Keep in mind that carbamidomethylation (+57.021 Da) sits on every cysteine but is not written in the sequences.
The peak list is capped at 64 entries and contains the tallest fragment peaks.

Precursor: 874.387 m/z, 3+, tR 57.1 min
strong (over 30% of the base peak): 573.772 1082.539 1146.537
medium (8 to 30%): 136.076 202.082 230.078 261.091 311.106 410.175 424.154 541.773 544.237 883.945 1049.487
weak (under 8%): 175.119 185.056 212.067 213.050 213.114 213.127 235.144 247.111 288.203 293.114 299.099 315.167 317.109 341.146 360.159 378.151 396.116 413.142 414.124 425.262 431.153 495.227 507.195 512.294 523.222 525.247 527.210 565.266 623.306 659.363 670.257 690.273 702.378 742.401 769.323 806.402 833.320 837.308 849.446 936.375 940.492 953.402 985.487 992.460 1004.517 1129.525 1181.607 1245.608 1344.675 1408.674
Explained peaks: {"175.12": "y1 +R", "288.20": "y2 +L", "425.26": "y3 +H", "512.29": "y4 +S", "659.36": "y5 +F", "806.40": "y6 +M(+15.99)", "992.46": "y8 +GE", "1049.49": "y9 +G", "525.25": "y9++", "1146.54": "y10 +P", "573.77": "y10++", "1245.61": "y11 +V", "623.31": "y11++", "1408.67": "y12 +Y", "230.08": "b2 +DN", "317.11": "b3 +S", "431.15": "b4 +N", "544.24": "b5 +L", "953.40": "b8 +YM(+15.99)V", "742.40": "y6-CH4SO", "985.49": "y9-CH4SO", "1082.54": "y10-CH4SO", "541.77": "y10-CH4SO++", "1181.61": "y11-CH4SO", "1344.68": "y12-CH4SO", "212.07": "b2-H2O", "213.05": "b2-NH3", "299.10": "b3-H2O", "413.14": "b4-H2O", "414.12": "b4-NH3", "527.21": "b5-NH3", "690.27": "b6-NH3", "837.31": "b7-NH3", "936.38": "b8-NH3", "202.08": "a2", "247.11": "internal M(+15.99)V", "261.09": "internal ME", "293.11": "internal EY", "311.11": "internal YM(+15.99)", "315.17": "internal SNL", "341.15": "internal PGGE", "360.16": "internal VME", "378.15": "internal M(+15.99)VM", "410.18": "internal YM(+15.99)V", "424.15": "internal MEY", "507.20": "internal M(+15.99)VME", "523.22": "internal VMEY", "136.08": "immonium Y"}
Top hit: DNSNLYM(+15.99)VMEYVPGGEM(+15.99)FSHLR
Conf.: fairly high
Competing matches: nothing close
Modifications: oxidation on M7 and oxidation on M17; Chemical formula: C113H169N29O37S3; Monoisotopic mass: 2620.1396 Da; Matched intensity: 88%; Bonds covered: 16 of 21; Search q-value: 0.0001; Residues whose order the peaks leave open: D1-N2, Y6-V8, M9-E10, G15-E16

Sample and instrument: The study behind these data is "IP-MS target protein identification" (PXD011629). Conditions of this sample: material: SDS-PAGE gel band of immunoprecipitate; treatment: immunoprecipitation with monoclonal antibody; extract: antibody pull-down, in-gel digest. The protein sample was treated with trypsin for digestion. Fragmented using HCD.